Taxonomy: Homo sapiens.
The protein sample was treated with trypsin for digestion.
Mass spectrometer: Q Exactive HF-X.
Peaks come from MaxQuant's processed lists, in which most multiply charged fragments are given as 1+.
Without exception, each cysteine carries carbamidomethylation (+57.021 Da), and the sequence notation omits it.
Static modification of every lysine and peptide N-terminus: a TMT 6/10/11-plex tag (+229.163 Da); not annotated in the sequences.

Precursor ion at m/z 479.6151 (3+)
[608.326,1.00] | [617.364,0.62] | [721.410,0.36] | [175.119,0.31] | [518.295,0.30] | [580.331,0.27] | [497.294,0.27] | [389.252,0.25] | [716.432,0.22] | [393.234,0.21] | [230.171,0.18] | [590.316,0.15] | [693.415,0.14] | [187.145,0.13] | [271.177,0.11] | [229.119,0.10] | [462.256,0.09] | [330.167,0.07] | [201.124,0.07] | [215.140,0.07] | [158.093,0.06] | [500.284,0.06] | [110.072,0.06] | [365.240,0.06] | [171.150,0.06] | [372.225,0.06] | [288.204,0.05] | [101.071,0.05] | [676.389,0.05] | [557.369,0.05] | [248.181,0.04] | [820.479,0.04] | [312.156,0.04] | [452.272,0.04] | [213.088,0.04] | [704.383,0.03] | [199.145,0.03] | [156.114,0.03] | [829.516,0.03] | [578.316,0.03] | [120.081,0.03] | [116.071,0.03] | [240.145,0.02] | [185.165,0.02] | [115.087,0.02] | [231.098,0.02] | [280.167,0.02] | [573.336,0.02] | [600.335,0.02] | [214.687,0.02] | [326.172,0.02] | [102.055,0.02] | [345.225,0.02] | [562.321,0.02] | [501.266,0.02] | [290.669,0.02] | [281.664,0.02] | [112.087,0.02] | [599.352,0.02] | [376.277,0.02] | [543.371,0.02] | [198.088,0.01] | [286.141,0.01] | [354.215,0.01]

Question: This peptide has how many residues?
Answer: It contains 10 residues.

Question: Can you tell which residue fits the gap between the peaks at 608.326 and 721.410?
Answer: Peak-to-peak difference 113.084; matches leucine or isoleucine (L/I), residue mass 113.084.

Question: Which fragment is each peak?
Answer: 101.07: immonium Q | 102.06: immonium E | 112.09: immonium R-NH3 | 158.09: y1-NH3 | 171.15: internal-VV-CO | 175.12: y1 | 187.15: internal-TI-CO | 199.15: internal-VV | 201.12: internal-VE-CO | 213.09: internal-ET-H2O | 215.14: internal-TI | 229.12: internal-VE | 230.17: intact tag | 231.10: internal-ET | 271.18: y2-NH3 | 288.20: y2 | 312.16: internal-VET-H2O | 330.17: internal-VET | 365.24: a1 | 372.23: y3-NH3 | 389.25: y3 | 393.23: b1 | 452.27: a2 | 462.26: b2-H2O | 500.28: y4-H2O | 501.27: y4-NH3 | 518.30: y4 | 580.33: a3 | 590.32: b3-H2O | 599.35: y5-H2O | 600.34: y5-NH3 | 608.33: b3 | 617.36: y5 | 693.42: a4 | 704.38: b4-NH3 | 716.43: y6 | 721.41: b4 | 820.48: b5 | 829.52: y7

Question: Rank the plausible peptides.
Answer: YSQLVVETIR
Confidence: firm, 99%

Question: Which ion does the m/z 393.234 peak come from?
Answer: Peak at m/z 393.234, assigned b1: the first residue (Y), charge 1+.